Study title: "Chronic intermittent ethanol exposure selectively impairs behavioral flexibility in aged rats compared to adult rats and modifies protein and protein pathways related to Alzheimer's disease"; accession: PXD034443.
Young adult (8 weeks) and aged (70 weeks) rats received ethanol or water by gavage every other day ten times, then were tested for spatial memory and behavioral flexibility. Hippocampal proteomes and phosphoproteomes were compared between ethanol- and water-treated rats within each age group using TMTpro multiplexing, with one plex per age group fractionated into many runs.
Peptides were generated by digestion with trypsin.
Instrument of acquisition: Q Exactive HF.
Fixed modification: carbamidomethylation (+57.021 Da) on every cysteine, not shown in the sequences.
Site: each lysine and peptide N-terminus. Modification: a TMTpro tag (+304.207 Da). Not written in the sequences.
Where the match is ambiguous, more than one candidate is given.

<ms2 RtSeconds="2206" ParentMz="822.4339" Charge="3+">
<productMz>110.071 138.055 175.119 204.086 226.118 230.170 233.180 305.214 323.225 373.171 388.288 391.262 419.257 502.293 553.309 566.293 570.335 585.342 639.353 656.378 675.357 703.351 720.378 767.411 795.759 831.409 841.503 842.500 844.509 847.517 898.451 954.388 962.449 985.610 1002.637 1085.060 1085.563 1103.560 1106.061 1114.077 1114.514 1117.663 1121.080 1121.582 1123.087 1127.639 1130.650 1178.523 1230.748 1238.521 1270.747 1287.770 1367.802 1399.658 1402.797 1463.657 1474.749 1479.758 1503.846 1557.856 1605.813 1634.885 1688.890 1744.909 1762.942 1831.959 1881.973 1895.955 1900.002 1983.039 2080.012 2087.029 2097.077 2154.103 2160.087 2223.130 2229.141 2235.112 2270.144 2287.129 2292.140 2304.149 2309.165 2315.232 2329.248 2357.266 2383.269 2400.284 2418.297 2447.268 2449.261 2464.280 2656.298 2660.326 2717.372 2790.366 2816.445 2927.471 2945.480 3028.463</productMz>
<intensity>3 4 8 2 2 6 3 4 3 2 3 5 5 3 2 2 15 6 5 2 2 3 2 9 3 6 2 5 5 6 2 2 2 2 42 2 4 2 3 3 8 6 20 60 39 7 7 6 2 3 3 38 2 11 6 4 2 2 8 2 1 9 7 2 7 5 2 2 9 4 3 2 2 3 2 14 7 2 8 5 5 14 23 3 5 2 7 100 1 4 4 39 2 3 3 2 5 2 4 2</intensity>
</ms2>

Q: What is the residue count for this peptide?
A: It has 16 residues.

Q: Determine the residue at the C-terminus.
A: Arginine (R)

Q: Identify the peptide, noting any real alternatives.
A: NM[Oxidation]HQMTDGLDKPGQIR
Estimated probability: 0.99
Could also be: n/a

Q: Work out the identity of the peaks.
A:
| m/z | ion |
|---|---|
| 110.071 | immonium H |
| 175.119 | y1 |
| 305.214 | tag ion |
| 391.262 | a1 |
| 419.257 | b1 |
| 502.293 | b2-CH4SO |
| 553.309 | y5-NH3 |
| 566.293 | b2 |
| 570.335 | y5 |
| 639.353 | b3-CH4SO |
| 675.357 | a3 |
| 703.351 | b3 |
| 767.411 | b4-CH4SO |
| 831.409 | b4 |
| 898.451 | b5-CH4SO |
| 962.449 | b5 |
| 985.610 | y6-NH3 |
| 1002.637 | y6 |
| 1117.663 | y7 |
| 1178.523 | b7 |
| 1230.748 | y8 |
| 1270.747 | y9-NH3 |
| 1287.770 | y9 |
| 1399.658 | b10-CH4SO |
| 1402.797 | y10 |
| 1463.657 | b10 |
| 1503.846 | y11 |
| 1634.885 | y12 |
| 1762.942 | y13 |
| 1831.959 | b11-CH4SO |
| 1895.955 | b11 |
| 1900.002 | y14 |
| 1983.039 | y15-CH4SO |
| 2160.087 | b14-H2O |

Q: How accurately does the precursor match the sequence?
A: Calculated m/z 822.4343 implies an error of -0.5 ppm.